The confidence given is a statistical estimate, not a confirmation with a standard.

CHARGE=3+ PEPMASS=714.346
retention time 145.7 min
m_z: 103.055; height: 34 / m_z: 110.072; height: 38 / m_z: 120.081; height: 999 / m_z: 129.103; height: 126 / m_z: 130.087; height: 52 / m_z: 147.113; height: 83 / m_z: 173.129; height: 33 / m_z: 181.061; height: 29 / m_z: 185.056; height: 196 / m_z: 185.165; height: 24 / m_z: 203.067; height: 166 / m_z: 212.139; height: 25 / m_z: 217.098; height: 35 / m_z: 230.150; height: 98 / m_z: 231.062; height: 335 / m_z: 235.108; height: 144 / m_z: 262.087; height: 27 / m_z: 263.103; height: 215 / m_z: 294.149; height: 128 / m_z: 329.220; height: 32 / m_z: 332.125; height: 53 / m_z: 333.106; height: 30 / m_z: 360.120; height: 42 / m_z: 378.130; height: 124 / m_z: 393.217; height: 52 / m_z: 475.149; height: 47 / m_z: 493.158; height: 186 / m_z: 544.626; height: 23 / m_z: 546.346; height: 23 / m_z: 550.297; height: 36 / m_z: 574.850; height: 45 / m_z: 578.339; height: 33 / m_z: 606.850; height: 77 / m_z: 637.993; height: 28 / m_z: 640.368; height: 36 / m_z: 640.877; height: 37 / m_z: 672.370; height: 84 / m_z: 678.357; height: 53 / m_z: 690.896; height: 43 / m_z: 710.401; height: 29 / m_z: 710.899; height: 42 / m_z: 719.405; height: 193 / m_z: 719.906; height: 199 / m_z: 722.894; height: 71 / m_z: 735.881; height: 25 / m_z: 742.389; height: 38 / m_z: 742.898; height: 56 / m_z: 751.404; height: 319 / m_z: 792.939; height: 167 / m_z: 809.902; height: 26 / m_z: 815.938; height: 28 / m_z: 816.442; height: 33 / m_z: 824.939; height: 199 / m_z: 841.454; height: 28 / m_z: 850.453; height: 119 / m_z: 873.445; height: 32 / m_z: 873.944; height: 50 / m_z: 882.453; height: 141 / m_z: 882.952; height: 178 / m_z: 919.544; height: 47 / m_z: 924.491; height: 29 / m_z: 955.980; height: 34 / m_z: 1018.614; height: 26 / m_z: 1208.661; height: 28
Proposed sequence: DDFDFGTMGHVIRGTVVM(ox)K
Estimated probability: 0.99
Next best: n/a
PTMs: oxidation on M18; Calculated mass: 2140.0081 Da; Backbone bonds with an ion: 13 of 18; Observed mass: 2140.016 Da; Order taken from the database: I12-V16
Assigned peaks:
m_z: 103.055; height: 34; assignment: ? / m_z: 110.072; height: 38; assignment: immonium H / m_z: 120.081; height: 999; assignment: immonium F / m_z: 129.103; height: 126; assignment: y1-H2O / m_z: 130.087; height: 52; assignment: y1-NH3 / m_z: 147.113; height: 83; assignment: y1 / m_z: 173.129; height: 33; assignment: ? / m_z: 181.061; height: 29; assignment: ? / m_z: 185.056; height: 196; assignment: ? / m_z: 185.165; height: 24; assignment: ? / m_z: 203.067; height: 166; assignment: a2 / m_z: 212.139; height: 25; assignment: ? / m_z: 217.098; height: 35; assignment: ? / m_z: 230.150; height: 98; assignment: y2-CH4SO / m_z: 231.062; height: 335; assignment: b2 / m_z: 235.108; height: 144; assignment: int DF-CO / m_z: 262.087; height: 27; assignment: ? / m_z: 263.103; height: 215; assignment: int DF / m_z: 294.149; height: 128; assignment: y2 / m_z: 329.220; height: 32; assignment: y3-CH4SO / m_z: 332.125; height: 53; assignment: ? / m_z: 333.106; height: 30; assignment: ? / m_z: 360.120; height: 42; assignment: b3-H2O / m_z: 378.130; height: 124; assignment: b3 / m_z: 393.217; height: 52; assignment: y3 / m_z: 475.149; height: 47; assignment: b4-H2O / m_z: 493.158; height: 186; assignment: b4 / m_z: 544.626; height: 23; assignment: ? / m_z: 546.346; height: 23; assignment: ? / m_z: 550.297; height: 36; assignment: ? / m_z: 574.850; height: 45; assignment: y11-CH4SO^2 / m_z: 578.339; height: 33; assignment: y10^2 / m_z: 606.850; height: 77; assignment: y11^2 / m_z: 637.993; height: 28; assignment: ? / m_z: 640.368; height: 36; assignment: y12-CH4SO^2 / m_z: 640.877; height: 37; assignment: ? / m_z: 672.370; height: 84; assignment: y12^2 / m_z: 678.357; height: 53; assignment: ? / m_z: 690.896; height: 43; assignment: y13-CH4SO^2 / m_z: 710.401; height: 29; assignment: ? / m_z: 710.899; height: 42; assignment: ? / m_z: 719.405; height: 193; assignment: y14-CH4SO^2 / m_z: 719.906; height: 199; assignment: y14-CH4SO^2 iso1 / m_z: 722.894; height: 71; assignment: y13^2 / m_z: 735.881; height: 25; assignment: ? / m_z: 742.389; height: 38; assignment: ? / m_z: 742.898; height: 56; assignment: y14-NH3^2 / m_z: 751.404; height: 319; assignment: y14^2 / m_z: 792.939; height: 167; assignment: y15-CH4SO^2 / m_z: 809.902; height: 26; assignment: ? / m_z: 815.938; height: 28; assignment: y15-H2O^2 / m_z: 816.442; height: 33; assignment: y15-H2O^2 iso1 / m_z: 824.939; height: 199; assignment: y15^2 / m_z: 841.454; height: 28; assignment: ? / m_z: 850.453; height: 119; assignment: y16-CH4SO^2 / m_z: 873.445; height: 32; assignment: y16-H2O^2 / m_z: 873.944; height: 50; assignment: y16-NH3^2 / m_z: 882.453; height: 141; assignment: y16^2 / m_z: 882.952; height: 178; assignment: y16^2 iso1 / m_z: 919.544; height: 47; assignment: y8 / m_z: 924.491; height: 29; assignment: ? / m_z: 955.980; height: 34; assignment: y17^2 / m_z: 1018.614; height: 26; assignment: y9 / m_z: 1208.661; height: 28; assignment: ?

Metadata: The sample was taken from Homo sapiens. Sample details: method: Q Exactive, LC-MS/MS. Proteins were cut into peptides with trypsin. Note that fragmentation was by HCD.